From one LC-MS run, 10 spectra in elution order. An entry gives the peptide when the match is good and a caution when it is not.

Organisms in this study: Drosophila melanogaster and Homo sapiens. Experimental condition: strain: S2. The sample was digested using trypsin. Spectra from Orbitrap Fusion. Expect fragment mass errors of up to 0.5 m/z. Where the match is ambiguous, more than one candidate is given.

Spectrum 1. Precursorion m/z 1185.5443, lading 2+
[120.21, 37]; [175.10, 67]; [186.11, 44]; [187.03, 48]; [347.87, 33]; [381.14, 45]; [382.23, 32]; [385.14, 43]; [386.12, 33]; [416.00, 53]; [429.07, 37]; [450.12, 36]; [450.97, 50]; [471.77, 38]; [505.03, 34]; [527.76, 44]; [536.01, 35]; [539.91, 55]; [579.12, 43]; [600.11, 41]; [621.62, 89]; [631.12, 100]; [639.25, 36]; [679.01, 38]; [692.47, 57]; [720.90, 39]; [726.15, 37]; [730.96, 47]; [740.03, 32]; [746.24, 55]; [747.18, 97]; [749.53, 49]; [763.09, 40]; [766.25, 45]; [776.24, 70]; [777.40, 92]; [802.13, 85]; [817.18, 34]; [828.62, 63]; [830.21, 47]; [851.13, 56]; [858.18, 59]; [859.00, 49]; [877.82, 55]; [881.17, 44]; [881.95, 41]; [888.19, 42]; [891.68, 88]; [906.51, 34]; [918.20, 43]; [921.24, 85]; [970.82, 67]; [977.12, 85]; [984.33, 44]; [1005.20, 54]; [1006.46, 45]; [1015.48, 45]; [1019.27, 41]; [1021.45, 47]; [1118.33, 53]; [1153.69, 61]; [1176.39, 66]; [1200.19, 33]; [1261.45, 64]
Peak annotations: no ion series assigned
Peptide: unknown

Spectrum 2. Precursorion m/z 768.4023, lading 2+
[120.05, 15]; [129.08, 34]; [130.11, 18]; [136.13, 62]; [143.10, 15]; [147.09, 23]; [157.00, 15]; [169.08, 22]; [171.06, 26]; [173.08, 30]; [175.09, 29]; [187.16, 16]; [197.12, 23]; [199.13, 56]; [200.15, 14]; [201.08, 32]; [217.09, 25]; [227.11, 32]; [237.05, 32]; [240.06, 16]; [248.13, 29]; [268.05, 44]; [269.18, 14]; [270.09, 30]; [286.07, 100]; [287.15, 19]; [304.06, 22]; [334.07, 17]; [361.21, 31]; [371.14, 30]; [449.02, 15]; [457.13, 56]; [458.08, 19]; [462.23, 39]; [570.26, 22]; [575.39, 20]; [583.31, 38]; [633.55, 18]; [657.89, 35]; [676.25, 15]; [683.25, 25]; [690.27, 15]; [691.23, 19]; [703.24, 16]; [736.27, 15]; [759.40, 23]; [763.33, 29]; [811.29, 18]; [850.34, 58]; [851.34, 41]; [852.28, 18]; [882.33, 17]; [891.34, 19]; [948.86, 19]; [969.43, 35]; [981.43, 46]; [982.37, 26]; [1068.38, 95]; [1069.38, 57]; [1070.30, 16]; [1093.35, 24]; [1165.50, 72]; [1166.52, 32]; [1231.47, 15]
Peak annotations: a3 286.07 | a2 199.13 | y1-H2O 129.08 | b2 227.11 | y3 361.21 | y10 1093.35 | y1 147.09 | parent-H2O^2 759.40 | y8 891.34 | y6 691.23
Peptide: LLSESDSLMQATLK (prob. 60%)

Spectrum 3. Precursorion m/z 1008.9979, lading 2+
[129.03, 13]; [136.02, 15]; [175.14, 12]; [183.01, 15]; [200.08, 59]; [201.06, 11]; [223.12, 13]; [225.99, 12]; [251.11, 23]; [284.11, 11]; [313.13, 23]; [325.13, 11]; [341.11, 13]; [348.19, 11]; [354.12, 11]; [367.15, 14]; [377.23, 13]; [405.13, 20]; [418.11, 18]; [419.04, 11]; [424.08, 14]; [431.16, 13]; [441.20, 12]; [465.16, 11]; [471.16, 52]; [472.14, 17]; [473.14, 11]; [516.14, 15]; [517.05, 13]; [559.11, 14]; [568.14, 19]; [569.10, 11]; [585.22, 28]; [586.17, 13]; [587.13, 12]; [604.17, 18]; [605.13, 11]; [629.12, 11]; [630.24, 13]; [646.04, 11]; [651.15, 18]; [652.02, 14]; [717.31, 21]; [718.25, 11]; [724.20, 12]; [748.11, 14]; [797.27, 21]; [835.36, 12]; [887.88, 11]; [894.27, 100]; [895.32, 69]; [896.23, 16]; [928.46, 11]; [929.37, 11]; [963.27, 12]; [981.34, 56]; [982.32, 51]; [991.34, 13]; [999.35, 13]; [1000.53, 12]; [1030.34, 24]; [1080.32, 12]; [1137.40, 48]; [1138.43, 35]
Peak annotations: no ion series assigned
Peptide: no confident match

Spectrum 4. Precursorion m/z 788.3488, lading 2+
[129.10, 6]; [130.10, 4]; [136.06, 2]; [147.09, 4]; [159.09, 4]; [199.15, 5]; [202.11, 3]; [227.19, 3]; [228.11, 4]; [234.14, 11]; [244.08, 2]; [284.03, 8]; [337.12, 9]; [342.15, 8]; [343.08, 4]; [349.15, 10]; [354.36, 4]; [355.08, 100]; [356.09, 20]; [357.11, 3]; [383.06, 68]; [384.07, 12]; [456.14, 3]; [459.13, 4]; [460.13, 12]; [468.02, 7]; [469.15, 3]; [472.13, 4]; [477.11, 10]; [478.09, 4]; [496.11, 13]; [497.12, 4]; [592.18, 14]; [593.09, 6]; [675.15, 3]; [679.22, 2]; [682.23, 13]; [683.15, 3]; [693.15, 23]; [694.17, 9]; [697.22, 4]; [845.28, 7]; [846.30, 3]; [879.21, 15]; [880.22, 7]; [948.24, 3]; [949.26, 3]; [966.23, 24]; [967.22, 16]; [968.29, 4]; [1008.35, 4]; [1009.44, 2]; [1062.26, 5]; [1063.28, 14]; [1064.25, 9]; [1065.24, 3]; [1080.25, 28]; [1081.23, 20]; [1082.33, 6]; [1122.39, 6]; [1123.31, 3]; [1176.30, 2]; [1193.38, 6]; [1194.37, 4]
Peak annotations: no ion series assigned
Peptide: none found

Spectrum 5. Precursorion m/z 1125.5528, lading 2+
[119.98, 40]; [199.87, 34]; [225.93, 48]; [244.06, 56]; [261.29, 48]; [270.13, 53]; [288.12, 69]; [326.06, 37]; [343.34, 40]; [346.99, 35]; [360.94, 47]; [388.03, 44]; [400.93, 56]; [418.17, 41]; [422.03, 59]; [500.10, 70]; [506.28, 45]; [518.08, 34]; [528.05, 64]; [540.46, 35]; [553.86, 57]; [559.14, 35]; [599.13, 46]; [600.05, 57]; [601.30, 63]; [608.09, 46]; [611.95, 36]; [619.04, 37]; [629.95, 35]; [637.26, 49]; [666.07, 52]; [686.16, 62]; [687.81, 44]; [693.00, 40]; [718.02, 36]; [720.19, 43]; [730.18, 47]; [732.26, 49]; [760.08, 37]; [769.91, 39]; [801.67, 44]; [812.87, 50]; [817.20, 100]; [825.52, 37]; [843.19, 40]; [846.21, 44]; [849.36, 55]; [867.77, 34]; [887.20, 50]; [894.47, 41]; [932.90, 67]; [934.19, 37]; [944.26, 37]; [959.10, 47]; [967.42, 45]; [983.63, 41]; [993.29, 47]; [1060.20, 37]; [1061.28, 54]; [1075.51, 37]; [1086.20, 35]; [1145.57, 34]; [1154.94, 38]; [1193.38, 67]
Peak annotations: y4 or b5-NH3 500.10 | y2 288.12 | y5 601.30 | y2-H2O 270.13 | y6 732.26 | b4 418.17 | y8 944.26 | b3 346.99
Peptide: NMTAVSC(cam)GELLEVIMTPDLR selected as M+1 (prob. 30%); or LTETPMASENIM(ox)DELASLIR (prob. 20%); or LTETPM(ox)ASENIMDELASLIR (prob. 10%)

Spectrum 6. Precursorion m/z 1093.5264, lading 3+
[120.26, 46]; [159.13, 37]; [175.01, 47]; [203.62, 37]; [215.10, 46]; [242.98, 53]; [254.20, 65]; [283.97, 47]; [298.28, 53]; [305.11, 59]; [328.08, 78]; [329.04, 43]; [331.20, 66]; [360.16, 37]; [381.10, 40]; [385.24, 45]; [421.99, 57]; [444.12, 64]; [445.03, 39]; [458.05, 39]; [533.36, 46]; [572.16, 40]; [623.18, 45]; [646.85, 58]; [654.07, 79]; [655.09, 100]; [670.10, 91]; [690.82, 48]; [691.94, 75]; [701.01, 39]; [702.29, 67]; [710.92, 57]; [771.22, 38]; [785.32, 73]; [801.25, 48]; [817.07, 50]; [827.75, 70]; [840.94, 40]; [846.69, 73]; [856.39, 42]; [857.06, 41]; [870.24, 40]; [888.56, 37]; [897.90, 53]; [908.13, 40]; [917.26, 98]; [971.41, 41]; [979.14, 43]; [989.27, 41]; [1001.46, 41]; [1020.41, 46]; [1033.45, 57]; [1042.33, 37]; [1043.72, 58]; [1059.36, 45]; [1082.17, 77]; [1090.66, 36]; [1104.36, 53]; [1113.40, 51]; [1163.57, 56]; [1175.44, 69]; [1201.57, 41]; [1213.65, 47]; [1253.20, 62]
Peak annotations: no ion series assigned
Peptide: unassigned

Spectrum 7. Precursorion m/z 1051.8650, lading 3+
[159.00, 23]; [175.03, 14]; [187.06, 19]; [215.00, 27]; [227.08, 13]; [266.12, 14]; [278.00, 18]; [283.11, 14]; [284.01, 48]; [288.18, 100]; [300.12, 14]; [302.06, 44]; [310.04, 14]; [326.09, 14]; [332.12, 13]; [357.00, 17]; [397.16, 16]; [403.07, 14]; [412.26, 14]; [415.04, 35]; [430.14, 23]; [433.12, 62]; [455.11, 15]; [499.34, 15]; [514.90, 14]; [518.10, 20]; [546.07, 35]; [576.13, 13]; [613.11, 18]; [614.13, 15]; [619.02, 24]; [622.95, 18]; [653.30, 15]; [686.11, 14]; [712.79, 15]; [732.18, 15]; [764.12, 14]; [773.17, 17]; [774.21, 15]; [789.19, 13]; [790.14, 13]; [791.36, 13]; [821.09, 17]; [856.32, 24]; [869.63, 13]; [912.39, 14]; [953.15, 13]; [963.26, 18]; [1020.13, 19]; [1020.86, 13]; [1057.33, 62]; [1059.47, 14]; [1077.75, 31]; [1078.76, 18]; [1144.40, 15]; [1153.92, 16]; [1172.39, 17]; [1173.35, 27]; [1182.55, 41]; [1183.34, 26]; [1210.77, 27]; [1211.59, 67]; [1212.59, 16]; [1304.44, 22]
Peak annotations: no ion series assigned
Peptide: no peptide assigned

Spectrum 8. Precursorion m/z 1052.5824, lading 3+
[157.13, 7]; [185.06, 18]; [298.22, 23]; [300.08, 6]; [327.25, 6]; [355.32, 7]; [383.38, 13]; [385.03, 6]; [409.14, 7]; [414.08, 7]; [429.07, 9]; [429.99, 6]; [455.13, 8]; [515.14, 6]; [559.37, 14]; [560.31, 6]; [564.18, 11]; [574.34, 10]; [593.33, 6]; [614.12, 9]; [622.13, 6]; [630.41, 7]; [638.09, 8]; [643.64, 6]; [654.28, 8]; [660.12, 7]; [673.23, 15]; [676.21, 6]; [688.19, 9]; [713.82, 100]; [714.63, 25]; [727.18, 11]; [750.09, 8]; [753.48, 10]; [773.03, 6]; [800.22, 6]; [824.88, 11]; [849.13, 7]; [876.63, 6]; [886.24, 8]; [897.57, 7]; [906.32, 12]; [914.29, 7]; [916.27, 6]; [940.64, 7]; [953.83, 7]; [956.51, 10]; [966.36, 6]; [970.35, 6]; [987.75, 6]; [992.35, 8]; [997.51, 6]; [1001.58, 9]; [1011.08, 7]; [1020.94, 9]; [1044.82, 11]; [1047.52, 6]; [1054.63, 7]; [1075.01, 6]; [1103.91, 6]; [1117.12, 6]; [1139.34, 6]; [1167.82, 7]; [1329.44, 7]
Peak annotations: no ion series assigned
Peptide: no reliable match

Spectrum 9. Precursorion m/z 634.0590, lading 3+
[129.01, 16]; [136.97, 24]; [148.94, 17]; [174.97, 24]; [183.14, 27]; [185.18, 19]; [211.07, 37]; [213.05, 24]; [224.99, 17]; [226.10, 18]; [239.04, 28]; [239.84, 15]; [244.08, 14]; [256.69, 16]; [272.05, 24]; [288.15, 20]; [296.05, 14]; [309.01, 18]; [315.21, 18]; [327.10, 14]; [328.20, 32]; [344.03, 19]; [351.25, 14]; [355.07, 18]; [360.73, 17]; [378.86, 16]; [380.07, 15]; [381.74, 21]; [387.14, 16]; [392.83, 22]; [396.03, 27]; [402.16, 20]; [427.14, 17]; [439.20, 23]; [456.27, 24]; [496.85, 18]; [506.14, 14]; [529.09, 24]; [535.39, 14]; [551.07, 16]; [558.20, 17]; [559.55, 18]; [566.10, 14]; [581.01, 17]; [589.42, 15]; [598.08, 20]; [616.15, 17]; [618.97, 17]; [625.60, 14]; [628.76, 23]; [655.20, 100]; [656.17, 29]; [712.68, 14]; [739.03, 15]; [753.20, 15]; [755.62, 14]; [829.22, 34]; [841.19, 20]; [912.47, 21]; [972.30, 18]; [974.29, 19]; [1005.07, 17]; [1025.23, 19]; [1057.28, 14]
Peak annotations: no ion series assigned
Peptide: no reliable match

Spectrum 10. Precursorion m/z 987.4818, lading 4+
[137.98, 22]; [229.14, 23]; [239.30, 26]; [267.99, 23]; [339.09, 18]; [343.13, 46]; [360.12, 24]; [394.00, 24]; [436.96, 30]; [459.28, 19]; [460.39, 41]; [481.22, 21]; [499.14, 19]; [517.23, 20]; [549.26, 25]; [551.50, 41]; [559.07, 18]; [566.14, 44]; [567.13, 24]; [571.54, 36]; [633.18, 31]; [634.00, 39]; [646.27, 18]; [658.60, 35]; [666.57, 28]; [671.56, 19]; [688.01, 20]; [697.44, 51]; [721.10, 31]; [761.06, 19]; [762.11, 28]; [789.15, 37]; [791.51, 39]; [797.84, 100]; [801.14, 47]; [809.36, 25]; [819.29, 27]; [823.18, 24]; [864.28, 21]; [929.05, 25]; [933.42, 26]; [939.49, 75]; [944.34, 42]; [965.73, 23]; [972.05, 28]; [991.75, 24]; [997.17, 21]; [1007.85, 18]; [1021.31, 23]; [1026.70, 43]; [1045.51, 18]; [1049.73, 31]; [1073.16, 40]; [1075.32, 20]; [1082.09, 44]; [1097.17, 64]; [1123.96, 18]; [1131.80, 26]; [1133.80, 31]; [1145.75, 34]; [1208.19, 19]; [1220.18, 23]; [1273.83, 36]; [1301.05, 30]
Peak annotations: no ion series assigned
Peptide: not identified